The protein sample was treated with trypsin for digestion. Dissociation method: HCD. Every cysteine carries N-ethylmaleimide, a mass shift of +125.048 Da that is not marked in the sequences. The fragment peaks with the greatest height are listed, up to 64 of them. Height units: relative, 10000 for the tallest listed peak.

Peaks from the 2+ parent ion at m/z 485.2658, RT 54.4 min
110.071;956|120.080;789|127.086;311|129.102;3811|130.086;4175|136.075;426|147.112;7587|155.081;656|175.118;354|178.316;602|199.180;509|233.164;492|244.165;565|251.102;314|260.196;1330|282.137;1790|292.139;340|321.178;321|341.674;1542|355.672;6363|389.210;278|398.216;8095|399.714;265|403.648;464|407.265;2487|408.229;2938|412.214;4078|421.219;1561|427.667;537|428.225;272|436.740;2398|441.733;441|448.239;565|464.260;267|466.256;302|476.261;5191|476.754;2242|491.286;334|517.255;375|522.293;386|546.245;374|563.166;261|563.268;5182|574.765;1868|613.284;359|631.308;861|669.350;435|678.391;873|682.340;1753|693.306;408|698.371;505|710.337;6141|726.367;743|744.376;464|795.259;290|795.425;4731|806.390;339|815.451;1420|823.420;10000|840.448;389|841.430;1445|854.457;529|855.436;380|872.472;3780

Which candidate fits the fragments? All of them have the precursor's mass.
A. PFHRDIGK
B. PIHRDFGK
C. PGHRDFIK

Candidate C: PGHRDFIK. Count of matched b and y ions: 5 for A, 5 for B and 18 for C.

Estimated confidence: 99%
Annotation:
- imm. H, 110.071
- imm. F, 120.080
- a2, 127.086
- y1-H2O, 129.102
- y1-NH3, 130.086
- y1, 147.112
- b2, 155.081
- y2, 260.196
- b5 2+, 282.137
- b3, 292.139
- b6 2+, 355.672
- y6-NH3 2+, 399.714
- y3, 407.265
- y6 2+, 408.229
- b7 2+, 412.214
- y7-NH3 2+, 428.225
- y7 2+, 436.740
- b4, 448.239
- precursor-H2O 2+, 476.261
- precursor-NH3 2+, 476.754
- y4, 522.293
- b5-NH3, 546.245
- b5, 563.268
- y5, 678.391
- a6, 682.340
- b6-NH3, 693.306
- b6, 710.337
- a7, 795.425
- b7-NH3, 806.390
- y6, 815.451
- b7, 823.420
- y7-H2O, 854.457
- y7, 872.472